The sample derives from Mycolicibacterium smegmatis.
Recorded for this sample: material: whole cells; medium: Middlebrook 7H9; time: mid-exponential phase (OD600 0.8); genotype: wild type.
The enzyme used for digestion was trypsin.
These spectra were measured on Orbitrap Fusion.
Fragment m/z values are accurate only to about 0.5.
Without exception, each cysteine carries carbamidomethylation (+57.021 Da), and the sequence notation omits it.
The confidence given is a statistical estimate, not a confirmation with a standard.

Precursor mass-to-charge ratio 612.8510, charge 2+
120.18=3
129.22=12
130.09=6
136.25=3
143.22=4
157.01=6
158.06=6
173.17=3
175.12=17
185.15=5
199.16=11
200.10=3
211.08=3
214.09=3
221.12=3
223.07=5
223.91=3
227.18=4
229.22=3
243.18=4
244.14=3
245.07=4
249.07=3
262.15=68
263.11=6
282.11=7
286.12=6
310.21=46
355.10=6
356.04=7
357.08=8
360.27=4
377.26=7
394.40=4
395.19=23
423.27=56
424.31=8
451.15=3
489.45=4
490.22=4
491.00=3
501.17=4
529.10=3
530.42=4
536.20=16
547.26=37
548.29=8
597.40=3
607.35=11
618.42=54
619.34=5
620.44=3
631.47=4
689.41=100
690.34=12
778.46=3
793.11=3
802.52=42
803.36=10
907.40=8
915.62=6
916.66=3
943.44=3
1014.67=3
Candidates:
1. (-17.03)-QVVILAAGLDSR (prob. 0.50)
2. (-17.03)-QVVLLAAGLDSR (prob. 0.50)
I/L variants: identical fragment masses.
Precursor neutral mass: 1223.687 Da
Identified fragments for the leading candidate: y1 at 175.12; y2 at 262.15; y3 at 377.26; y4 at 490.22; y5 at 547.26; y6 at 618.42; y7 at 689.41; y8 at 802.52; y9 at 915.62; y10 at 1014.67; b2 at 211.08; b3 at 310.21; b4 at 423.27; b5 at 536.20; b6 at 607.35; y1-NH3 at 158.06; y2-NH3 at 245.07; a3 at 282.11; a4 at 395.19; b4 M+1 at 424.31; y5 M+1 at 548.29; y6 M+1 at 619.34; y7 M+1 at 690.34; y8 M+1 at 803.36; y9 M+1 at 916.66